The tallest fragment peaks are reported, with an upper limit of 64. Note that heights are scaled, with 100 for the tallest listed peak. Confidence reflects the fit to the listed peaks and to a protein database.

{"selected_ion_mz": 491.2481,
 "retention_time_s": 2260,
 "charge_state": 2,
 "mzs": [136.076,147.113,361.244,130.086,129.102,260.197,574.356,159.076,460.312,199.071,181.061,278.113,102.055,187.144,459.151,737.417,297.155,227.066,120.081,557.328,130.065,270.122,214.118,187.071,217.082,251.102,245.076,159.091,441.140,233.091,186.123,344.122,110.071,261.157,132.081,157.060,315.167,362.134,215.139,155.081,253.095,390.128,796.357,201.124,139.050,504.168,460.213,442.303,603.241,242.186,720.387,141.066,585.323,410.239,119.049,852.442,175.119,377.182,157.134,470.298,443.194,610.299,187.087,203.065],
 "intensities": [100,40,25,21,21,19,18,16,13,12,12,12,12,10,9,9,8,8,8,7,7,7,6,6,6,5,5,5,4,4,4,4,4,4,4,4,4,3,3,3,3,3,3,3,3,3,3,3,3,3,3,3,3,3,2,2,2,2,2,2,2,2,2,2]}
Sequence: EDYNVTIK
Match confidence: 99%
Other possibilities: -
Theoretical neutral mass: 980.4815 Da | Precursor neutral mass: 980.482 Da | Order not shown by the fragments: none
Fragment annotation:
136.076 immonium Y
147.113 y1
361.244 y3
130.086 y1-NH3
129.102 y1-H2O
260.197 y2
574.356 y5
460.312 y4
278.113 int(YN)
102.055 a1
187.144 int(TI-CO)
737.417 y6
297.155 int(NVT-H2O)
227.066 b2-H2O
557.328 y5-NH3
214.118 int(NV)
217.082 a2
245.076 b2
186.123 int(NV-CO)
315.167 int(NVT)
215.139 int(TI)
390.128 b3-H2O
201.124 int(VT)
504.168 b4-H2O
442.303 y4-H2O
603.241 b5-H2O
242.186 y2-H2O
720.387 y6-NH3
852.442 y7
377.182 int(YNV)

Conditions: Species of origin: Drosophila melanogaster. Protease: trypsin. Precursors were fragmented using HCD; instrument: Q Exactive.